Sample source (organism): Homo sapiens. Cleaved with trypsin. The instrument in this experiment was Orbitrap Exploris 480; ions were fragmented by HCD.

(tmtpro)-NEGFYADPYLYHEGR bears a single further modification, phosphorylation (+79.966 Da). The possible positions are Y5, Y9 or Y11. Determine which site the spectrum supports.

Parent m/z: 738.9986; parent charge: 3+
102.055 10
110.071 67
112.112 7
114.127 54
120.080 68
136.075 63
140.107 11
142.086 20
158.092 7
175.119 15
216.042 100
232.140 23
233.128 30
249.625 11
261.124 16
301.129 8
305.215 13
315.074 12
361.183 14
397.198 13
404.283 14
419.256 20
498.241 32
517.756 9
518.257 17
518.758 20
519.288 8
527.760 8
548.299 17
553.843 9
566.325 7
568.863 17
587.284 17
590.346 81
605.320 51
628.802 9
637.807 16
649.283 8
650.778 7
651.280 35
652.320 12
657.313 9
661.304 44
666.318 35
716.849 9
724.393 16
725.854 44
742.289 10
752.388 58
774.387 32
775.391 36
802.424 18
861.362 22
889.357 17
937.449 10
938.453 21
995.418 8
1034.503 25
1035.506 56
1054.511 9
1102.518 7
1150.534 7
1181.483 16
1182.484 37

The site is Y5, that is, (tmtpro)-NEGFY(ph)ADPYLYHEGR. The signal assigned to y7 at 937.449, y8 at 1034.503 and b7 at 1181.483 is compatible with Y5 and not with Y9. Y5 accounts for y5 at 661.304, y6 at 774.387 and y8 at 1034.503, which Y11 cannot do.

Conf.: very strong
Identified fragments:
216.042 Y(ph) immonium
120.080 F immonium
110.071 H immonium
136.075 Y immonium
752.388 b4
605.320 b3
661.304 y5
774.387 y6
498.241 y4
1034.503 y8
232.140 y2
419.256 b1
548.299 b2
1181.483 b7
724.393 a4
175.119 y1
361.183 y3
305.215 whole tag
249.625 y4++
937.449 y7
102.055 E immonium
517.756 y8++
995.418 b5
158.092 y1-NH3